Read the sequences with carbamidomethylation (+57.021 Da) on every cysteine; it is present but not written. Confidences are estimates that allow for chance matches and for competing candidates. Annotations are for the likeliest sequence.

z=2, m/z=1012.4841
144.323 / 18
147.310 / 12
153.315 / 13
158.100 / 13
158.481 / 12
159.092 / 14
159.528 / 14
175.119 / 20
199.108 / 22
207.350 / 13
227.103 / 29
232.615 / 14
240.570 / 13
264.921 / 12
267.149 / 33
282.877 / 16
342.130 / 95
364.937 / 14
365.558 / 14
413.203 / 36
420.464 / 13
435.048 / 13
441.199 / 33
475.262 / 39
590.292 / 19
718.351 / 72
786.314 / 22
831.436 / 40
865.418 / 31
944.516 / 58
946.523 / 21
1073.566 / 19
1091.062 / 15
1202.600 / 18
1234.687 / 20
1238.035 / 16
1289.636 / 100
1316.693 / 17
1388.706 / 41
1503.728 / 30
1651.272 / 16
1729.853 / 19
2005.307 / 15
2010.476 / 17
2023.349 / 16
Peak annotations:
175.12: y1 +R
475.26: y4 +ATQ
590.29: y5 +D
718.35: y6 +Q
831.44: y7 +I
944.52: y8 +L
1073.57: y9 +E
1202.60: y10 +E
1289.64: y11 +S
1388.71: y12 +V
1503.73: y13 +D
865.42: y15²⁺ +PE
267.15: a2
199.11: int. PE-CO
227.10: int. PE
342.13: int. PED
441.20: int. PEDV
Candidate peptides:
1) FFPEDVSEELIQDATQR - 99%
Elemental formula: C89H134N22O32
Precursor error: +0.1 ppm
From protein: Moesin a (MSN, A0A671WQX7)
Observed mass: 2022.954 Da

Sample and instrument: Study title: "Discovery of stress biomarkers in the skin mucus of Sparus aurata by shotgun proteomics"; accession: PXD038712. The specimen is from Sparus aurata. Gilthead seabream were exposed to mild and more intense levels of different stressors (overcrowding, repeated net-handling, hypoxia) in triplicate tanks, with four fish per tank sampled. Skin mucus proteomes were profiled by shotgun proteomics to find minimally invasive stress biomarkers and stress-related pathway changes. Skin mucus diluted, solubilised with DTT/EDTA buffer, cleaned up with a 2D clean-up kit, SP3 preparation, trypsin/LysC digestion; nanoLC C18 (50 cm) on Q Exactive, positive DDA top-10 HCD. Sample details: material: skin mucus; treatment: hypoxia. enzyme=trypsin. Spectrometer: Q Exactive.